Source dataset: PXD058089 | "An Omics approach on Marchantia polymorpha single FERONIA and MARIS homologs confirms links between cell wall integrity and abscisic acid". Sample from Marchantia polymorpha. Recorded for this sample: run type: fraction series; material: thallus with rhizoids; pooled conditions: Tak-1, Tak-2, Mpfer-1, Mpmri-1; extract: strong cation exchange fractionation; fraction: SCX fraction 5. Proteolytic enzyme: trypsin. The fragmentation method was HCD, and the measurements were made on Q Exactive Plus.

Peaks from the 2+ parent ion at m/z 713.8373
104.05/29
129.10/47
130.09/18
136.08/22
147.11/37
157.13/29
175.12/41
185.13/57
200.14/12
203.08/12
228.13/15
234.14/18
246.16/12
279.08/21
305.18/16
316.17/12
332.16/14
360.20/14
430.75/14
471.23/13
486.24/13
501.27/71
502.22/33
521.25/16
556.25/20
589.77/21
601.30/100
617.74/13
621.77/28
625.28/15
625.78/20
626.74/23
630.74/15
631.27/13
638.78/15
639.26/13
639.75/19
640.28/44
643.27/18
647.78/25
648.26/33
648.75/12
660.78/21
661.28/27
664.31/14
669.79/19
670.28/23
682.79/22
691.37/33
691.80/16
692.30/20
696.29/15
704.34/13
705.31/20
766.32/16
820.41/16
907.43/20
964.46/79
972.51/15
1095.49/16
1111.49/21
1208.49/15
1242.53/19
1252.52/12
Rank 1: IAMM(+15.99)GSEGLTDASK
ID confidence: 80%
Next best: IAM(+15.99)MGSEGLTDASK, probability 10%
From protein: Glycine cleavage system P protein (AXG93_1062s1130, A0A176W5Y8) | Organism: Marchantia polymorpha | Observed mass: 1425.660 Da
Peaks accounted for for the leading candidate:
104.05/29 imm(M)
129.10/47 y1-H2O
130.09/18 y1-NH3
136.08/22 ?
147.11/37 y1
157.13/29 a2
175.12/41 ?
185.13/57 b2
200.14/12 ?
203.08/12 ?
228.13/15 ?
234.14/18 y2
246.16/12 ?
279.08/21 ?
305.18/16 y3
316.17/12 b3
332.16/14 ?
360.20/14 ?
430.75/14 ?
471.23/13 ?
486.24/13 ?
501.27/71 ?
502.22/33 b5-H2O
521.25/16 y5
556.25/20 y11++
589.77/21 y12-CH4SO++
601.30/100 ?
617.74/13 ?
621.77/28 y12++
625.28/15 ?
625.78/20 ?
626.74/23 ?
630.74/15 ?
631.27/13 ?
638.78/15 ?
639.26/13 ?
639.75/19 ?
640.28/44 ?
643.27/18 ?
647.78/25 ?
648.26/33 ?
648.75/12 ?
660.78/21 ?
661.28/27 ?
664.31/14 ?
669.79/19 ?
670.28/23 ?
682.79/22 ?
691.37/33 y7
691.80/16 ?
692.30/20 ?
696.29/15 ?
704.34/13 ?
705.31/20 p-NH3++
766.32/16 ?
820.41/16 y8
907.43/20 y9
964.46/79 y10
972.51/15 ?
1095.49/16 ?
1111.49/21 y11
1208.49/15 ?
1242.53/19 y12
1252.52/12 ?